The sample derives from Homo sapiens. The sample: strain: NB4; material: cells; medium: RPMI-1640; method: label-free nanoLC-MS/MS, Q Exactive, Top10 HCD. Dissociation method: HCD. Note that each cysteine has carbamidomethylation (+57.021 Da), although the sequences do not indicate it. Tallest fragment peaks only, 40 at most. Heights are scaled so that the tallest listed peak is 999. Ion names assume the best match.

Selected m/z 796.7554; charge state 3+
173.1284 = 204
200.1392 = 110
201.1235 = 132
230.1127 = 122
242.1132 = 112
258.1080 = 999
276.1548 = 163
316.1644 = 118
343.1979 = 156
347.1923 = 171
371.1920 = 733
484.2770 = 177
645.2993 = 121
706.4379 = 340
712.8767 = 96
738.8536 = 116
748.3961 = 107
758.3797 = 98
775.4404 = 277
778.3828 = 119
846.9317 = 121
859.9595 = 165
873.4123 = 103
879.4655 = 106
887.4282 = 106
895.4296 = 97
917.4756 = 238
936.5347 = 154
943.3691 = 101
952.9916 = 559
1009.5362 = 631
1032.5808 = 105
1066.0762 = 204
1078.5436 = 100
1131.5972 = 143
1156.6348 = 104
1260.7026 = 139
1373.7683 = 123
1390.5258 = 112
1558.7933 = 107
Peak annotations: b2 258.1080, b3 371.1920, y18^2+ 1009.5362, y17^2+ 952.9916, y7 775.4404, y16^2+ 917.4756, y19^2+ 1066.0762, b4 484.2770, y3 347.1923, y15^2+ 859.9595, y2 276.1548, a3 343.1979, y12 1373.7683, a2 230.1127, b15-H2O^2+ 846.9317, internal PFA 316.1644, internal AK 200.1392, y9 1032.5808
Sequence: [+43.0058]-DVIIADCGKIEVEKPFAIAKE
ID confidence: near certain, 99%
Modifications: carbamylation on the N-terminus | Formula: C106H174N26O34S | Error: +1.6 ppm | Bond coverage: 10 of 20 | Observed mass: 2387.244 Da | Residues whose order the peaks leave open: D1-V2, C7-K9, I10-V12, E13-K14, P15-I18, K20-E21